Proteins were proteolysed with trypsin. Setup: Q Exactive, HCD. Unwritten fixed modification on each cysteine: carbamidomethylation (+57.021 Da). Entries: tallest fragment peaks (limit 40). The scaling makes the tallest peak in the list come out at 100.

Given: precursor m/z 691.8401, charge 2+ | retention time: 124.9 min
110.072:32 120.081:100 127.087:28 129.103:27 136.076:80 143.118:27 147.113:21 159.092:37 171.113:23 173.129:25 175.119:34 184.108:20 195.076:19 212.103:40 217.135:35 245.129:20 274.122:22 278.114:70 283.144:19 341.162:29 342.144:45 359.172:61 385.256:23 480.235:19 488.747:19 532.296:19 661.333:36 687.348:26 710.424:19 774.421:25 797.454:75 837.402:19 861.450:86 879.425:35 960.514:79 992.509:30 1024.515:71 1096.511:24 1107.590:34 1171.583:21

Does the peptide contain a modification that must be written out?
Yes, namely oxidation on M8.

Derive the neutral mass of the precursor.
1381.666 Da, from (m/z − 1.00728) × 2.

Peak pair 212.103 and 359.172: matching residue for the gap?
That is a gap of 147.069, so it matches phenylalanine (F) (residue mass 147.068).

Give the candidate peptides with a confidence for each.
NPFYSLEM(ox)PIR 0.99

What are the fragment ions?
120.081 imm. F
136.076 imm. Y
175.119 y1
184.108 a2
195.076 b2-NH3
212.103 b2
217.135 int. PF-CO
245.129 int. PF
341.162 b3-H2O
342.144 b3-NH3
359.172 b3
385.256 y3
532.296 y4
661.333 y5
710.424 y6-CH4SO
774.421 y6
797.454 y7-CH4SO
861.450 y7
960.514 y8-CH4SO
1024.515 y8
1107.590 y9-CH4SO
1171.583 y9

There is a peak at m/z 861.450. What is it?
The ion observed at m/z 861.450 is y7. It represents the last 7 residues (SLEMPIR), charge 1+.